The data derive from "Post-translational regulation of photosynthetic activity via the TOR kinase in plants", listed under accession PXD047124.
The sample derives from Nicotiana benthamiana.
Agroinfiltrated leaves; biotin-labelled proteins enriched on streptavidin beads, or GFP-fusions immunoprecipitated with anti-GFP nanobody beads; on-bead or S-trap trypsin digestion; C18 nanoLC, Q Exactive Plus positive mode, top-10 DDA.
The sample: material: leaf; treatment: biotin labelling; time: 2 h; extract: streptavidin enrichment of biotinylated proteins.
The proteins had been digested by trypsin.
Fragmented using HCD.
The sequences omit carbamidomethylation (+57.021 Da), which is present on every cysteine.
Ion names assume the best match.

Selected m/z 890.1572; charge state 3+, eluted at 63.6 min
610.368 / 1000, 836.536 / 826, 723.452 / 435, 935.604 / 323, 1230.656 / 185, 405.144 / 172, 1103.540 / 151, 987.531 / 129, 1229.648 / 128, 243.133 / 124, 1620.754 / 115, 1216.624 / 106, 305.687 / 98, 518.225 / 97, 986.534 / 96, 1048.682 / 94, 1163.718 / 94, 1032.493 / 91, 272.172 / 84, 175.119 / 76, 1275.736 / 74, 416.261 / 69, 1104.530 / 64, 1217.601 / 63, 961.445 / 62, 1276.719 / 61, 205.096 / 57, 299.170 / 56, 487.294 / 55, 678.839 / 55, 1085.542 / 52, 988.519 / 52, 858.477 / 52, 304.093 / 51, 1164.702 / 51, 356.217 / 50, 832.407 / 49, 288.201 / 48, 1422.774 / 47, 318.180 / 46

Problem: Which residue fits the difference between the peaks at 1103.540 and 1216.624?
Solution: The interval measures 113.084 and matches leucine or isoleucine (L/I), residue mass 113.084.

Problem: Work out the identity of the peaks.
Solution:
175.119,y_1 +R
272.172,y_2 +P
610.368,y_6
305.687,y_6^2
723.452,y_7 +I
836.536,y_8 +I
935.604,y_9 +V
1048.682,y_10 +L
1163.718,y_11 +D
205.096,b_2 +GF
318.180,b_3 +L
832.407,b_8
1032.493,b_10 +EA
1103.540,b_11 +A
1216.624,b_12 +L
1620.754,b_16
1085.542,b_11-H2O
243.133,internal EL
299.170,internal LGQ
405.144,internal TGMD

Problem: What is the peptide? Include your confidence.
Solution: GFLGQSELEAALTGMDLVIIPAGIPR
Confidence: very likely

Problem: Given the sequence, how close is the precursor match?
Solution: m/z (calc) = 890.1508; error = +7.2 ppm.

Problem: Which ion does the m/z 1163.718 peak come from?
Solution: Peak m/z 1163.718 -> y_11: the last 11 residues (DLVIIPAGIPR), charge 1+.

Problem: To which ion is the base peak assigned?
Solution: m/z 610.368 is labelled y_6, which refers to the last 6 residues (PAGIPR), charge 1+.

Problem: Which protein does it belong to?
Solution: malate dehydrogenase (LOC104228472, A0A1U7WX30, Nicotiana sylvestris), residues 100 to 125; it is shared, with other genes numbering 1.